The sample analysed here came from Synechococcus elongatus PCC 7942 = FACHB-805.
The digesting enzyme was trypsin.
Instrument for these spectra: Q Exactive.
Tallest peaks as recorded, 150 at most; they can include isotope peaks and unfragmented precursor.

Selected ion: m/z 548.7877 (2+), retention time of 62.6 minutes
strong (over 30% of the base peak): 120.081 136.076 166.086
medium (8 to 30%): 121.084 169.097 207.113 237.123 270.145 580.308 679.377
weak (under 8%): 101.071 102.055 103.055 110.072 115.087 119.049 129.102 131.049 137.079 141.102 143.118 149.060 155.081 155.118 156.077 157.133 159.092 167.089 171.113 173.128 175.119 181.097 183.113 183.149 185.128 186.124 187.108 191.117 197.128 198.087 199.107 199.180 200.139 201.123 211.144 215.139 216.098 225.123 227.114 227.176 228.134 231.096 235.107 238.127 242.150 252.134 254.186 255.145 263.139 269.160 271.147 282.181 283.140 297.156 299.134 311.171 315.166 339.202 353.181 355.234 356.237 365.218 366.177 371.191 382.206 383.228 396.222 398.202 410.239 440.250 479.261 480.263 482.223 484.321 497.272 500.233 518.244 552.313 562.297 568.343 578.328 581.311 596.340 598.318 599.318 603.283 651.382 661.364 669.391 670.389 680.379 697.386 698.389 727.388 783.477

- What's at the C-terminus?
  Phenylalanine [F].

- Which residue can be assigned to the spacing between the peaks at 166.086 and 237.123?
  The observed gap, 71.037, agrees with the residue mass of alanine (A), 71.037.

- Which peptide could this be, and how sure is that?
  1. TPAIGGTVYAF 99%

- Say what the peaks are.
  166.086: y1+, 237.123: y2+, 199.107: b2+, 270.145: b3+, 383.228: b4+, 440.250: b5+, 497.272: b6+, 598.318: b7+, 697.386: b8+, 181.097: b2-H2O+, 252.134: b3-H2O+, 365.218: b4-H2O+, 479.261: b6-H2O+, 580.308: b7-H2O+, 679.377: b8-H2O+, 171.113: a2+, 242.150: a3+, 355.234: a4+, 669.391: a8+, 141.102: int PA-CO, 157.133: int AI-CO, 169.097: int PA, 173.128: int TV-CO, 183.113: int TV-H2O, 185.128: int AI, 198.087: int GGT-H2O, 201.123: int TV, 207.113: int YA-CO, 216.098: int GGT, 228.134: int IGG, 235.107: int YA, 263.139: int VY, 282.181: int PAI, 315.166: int GGTV, 339.202: int PAIG, 396.222: int PAIGG, 120.081: imm(F), 136.076: imm(Y), 121.084: imm(F) 13C, 137.079: imm(Y) 13C, 167.089: y1+ 13C, 238.127: y2+ 13C, 271.147: b3+ 13C, 356.237: a4+ 13C, 480.263: b6-H2O+ 13C, 581.311: b7-H2O+ 13C, 599.318: b7+ 13C, 680.379: b8-H2O+ 13C, 698.389: b8+ 13C

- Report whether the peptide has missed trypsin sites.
  It has none.

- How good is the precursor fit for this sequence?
  Referenced to the computed m/z of 548.7873, the error is +0.7 ppm.